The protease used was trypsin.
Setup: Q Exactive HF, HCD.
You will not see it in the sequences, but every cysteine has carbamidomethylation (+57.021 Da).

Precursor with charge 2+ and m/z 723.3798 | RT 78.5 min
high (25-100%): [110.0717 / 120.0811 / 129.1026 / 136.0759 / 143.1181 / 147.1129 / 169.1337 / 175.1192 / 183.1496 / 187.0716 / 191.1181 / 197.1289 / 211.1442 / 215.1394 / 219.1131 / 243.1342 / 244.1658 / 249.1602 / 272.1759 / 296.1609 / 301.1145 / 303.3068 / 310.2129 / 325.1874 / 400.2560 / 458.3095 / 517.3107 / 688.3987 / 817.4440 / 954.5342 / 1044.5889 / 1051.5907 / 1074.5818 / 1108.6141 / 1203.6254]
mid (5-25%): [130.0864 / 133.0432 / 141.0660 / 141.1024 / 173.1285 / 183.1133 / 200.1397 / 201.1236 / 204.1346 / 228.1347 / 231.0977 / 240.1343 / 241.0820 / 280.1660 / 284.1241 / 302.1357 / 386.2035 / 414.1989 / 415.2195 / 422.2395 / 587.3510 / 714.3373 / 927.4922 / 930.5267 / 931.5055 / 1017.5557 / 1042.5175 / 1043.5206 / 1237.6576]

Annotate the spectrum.
y1 = 175.12 | a2 = 215.14 | b2 = 243.13 | y4 = 458.31 | y5 = 587.35 | y6 = 688.40 | y7 = 817.44 | y8 = 930.53 | y9 = 1017.56 | y10 = 1074.58 | y11 = 1203.63

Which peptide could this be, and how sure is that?
1) IEEGSLETEGLLR - 99%

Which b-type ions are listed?
b2.

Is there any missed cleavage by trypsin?
Zero.

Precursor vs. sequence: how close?
Against the calculated m/z of 723.3777, the error is +2.8 ppm.

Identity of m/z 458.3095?
Peak at m/z 458.3095, assigned y4: the last 4 residues (GLLR), charge 1+.